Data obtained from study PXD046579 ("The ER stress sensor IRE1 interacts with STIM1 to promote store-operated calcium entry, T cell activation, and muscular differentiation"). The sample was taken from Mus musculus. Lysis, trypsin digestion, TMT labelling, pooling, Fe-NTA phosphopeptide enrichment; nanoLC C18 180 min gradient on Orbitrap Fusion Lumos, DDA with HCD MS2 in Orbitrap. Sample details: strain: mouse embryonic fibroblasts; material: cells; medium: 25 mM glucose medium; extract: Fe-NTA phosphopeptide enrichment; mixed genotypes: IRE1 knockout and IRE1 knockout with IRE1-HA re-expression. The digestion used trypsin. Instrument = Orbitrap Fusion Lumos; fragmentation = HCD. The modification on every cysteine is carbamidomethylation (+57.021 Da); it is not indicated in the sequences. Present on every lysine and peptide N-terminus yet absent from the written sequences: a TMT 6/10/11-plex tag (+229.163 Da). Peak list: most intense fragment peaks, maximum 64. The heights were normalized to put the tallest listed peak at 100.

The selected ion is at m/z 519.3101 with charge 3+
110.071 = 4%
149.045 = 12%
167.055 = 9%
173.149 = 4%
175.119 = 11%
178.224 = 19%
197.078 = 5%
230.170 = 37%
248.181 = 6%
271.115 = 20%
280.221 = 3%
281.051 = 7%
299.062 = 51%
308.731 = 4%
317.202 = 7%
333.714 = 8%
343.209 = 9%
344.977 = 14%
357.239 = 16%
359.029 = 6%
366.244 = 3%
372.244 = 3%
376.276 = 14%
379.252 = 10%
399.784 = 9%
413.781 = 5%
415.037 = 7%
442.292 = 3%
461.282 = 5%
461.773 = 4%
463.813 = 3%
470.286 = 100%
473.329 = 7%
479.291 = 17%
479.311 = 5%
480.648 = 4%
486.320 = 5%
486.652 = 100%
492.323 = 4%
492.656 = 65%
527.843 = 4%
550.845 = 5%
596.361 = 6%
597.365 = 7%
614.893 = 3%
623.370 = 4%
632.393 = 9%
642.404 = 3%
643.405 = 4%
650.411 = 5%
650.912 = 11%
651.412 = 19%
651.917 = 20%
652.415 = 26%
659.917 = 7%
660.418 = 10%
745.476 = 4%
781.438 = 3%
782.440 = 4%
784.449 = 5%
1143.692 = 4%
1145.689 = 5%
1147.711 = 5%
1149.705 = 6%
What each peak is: p-H3PO4^3 486.652, tag ion 230.170, b3-H3PO4^2 357.239, y1 376.276, y4 632.393, y2-H2O 486.320, b4-H3PO4^2 413.781, y5 745.476, b5-H3PO4^2 442.292
Hits:
1. KGS(ph)LGAQK | 0.99
Mods: phosphorylation on S3 | Chemical formula: C57[13C]12H122N14[15N]3O20P | Calculated mass: 1554.9103 Da | Species: Mus musculus | Residues the ladder does not order: K1-S3, G5-Q7